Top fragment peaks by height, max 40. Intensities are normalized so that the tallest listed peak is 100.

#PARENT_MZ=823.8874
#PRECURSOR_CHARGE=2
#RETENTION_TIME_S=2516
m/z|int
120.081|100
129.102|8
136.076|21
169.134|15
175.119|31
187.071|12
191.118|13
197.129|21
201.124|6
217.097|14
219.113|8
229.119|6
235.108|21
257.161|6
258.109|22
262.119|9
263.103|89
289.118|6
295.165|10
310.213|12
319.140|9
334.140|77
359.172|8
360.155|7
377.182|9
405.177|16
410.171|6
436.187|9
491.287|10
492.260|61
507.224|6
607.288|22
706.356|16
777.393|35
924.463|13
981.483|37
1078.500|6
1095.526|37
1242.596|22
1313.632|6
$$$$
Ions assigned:
* 175.119 = y1 +R
* 492.260 = y4 +SMV
* 607.288 = y5 +D
* 706.356 = y6 +V
* 777.393 = y7 +A
* 924.463 = y8 +F
* 981.483 = y9 +G
* 1095.526 = y10 +N
* 1242.596 = y11 +F
* 1313.632 = y12 +A
* 263.103 = b2 +FD
* 334.140 = b3 +A
* 405.177 = b4 +A
* 257.161 = y2-NH3
* 1078.500 = y10-NH3
* 235.108 = a2
* 377.182 = a4
* 187.071 = internal-DA
* 191.118 = internal-AF-CO
* 219.113 = internal-AF
* 258.109 = internal-DAA
* 262.119 = internal-FN
* 319.140 = internal-FNG
* 120.081 = imm. F
Proposed peptide: FDAAFNGFAVDSMVR (prob. 0.99)
Mods: none
Formula: C74H107N19O22S
Monoisotopic mass: 1645.7559 Da
Matched intensity: 80%
Backbone bonds with an ion: 11 of 14
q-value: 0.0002

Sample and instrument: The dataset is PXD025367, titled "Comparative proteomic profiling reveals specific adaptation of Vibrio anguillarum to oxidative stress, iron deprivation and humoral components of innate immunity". Sample organism: Vibrio anguillarum. Cultures in LB with 2% salt (LBs20) at 25°C harvested at several OD600 values or grown in M9va with salmon serum; pellet and secretome separated, bead homogenization, TCA precipitation, trypsin digestion, nanoLC-MS/MS on Ultimate 3000 with Q Exactive. Digestion was done with trypsin. Instrument = Q Exactive; fragmentation = HCD.